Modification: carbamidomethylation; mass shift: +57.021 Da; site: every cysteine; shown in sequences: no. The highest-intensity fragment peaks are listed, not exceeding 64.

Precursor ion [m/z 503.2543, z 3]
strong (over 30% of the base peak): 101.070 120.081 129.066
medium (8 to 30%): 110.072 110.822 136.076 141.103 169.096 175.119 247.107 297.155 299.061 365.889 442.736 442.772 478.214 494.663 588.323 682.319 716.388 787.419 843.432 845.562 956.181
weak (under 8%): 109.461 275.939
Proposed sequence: GAQYGFPAQIYHR
Confidence: 99%
Not ruled out: none found
Modified residues: none | Molecular formula: C70H98N20O18 | Error: +2.8 ppm | Share of listed intensity explained: 72% | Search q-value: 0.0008 | Order not fixed by the main ion series: G1-A2, Q3-F6, I10-H12
Peak identities:
| m/z | ion |
|---|---|
| 101.070 | a2+ |
| 110.072 | imm(H) |
| 120.081 | imm(F) |
| 129.066 | b2+ |
| 136.076 | imm(Y) |
| 141.103 | int. PA-CO |
| 169.096 | int. PA |
| 175.119 | y1+ |
| 297.155 | int. PAQ |
| 442.736 | y7++ |
| 588.323 | y4+ |
| 716.388 | y5+ |
| 787.419 | y6+ |

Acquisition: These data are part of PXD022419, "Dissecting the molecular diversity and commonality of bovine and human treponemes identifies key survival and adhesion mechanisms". Conditions of this sample: material: cell pellet. Digestion enzyme: trypsin. Spectra were acquired on Q Exactive.